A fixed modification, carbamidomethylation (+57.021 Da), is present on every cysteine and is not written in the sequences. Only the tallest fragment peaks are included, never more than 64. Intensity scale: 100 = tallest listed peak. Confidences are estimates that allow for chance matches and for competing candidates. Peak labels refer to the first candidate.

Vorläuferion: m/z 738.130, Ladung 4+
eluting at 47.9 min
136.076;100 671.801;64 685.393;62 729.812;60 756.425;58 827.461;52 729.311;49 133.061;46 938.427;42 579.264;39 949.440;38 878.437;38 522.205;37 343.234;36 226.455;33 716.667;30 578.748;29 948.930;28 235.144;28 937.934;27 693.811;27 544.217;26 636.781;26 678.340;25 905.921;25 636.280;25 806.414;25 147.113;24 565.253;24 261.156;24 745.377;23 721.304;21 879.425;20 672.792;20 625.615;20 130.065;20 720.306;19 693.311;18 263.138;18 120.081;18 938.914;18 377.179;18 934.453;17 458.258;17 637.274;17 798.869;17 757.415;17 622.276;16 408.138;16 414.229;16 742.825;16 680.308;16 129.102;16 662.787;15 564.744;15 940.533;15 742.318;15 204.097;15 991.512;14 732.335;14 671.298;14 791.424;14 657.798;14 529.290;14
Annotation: 129.102 -> y1-H2O | 136.076 -> imm(Y) | 147.113 -> y1 | 343.234 -> y3 | 408.138 -> int(YED) | 414.229 -> b4 | 458.258 -> y4 | 529.290 -> y5 | 685.393 -> y7 | 745.377 -> b16++ | 756.425 -> y8 | 827.461 -> y9 | 940.533 -> y10 | 948.930 -> b19++ | 949.440 -> b19++ 13C
Peptide call: VSNLPAGHGLNAATGEYEDLLAAGVADPVK, 0.90
Elemental formula: C129H205N35O44
Theoretical neutral mass: 2948.4880 Da
Intensity explained: 30%
Backbone bonds with an ion: 11 of 29
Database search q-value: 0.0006
Precursor neutral mass: 2948.491 Da

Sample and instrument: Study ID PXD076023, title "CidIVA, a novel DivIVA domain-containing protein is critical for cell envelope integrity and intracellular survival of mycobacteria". Conditions of this sample: organism: Mycobacterium smegmatis; material: cell lysate immunoprecipitate; treatment: anti-FLAG pull-down; time: 12 h growth. Proteolysis: trypsin. The instrument was orbitrap, and the fragmentation method was HCD.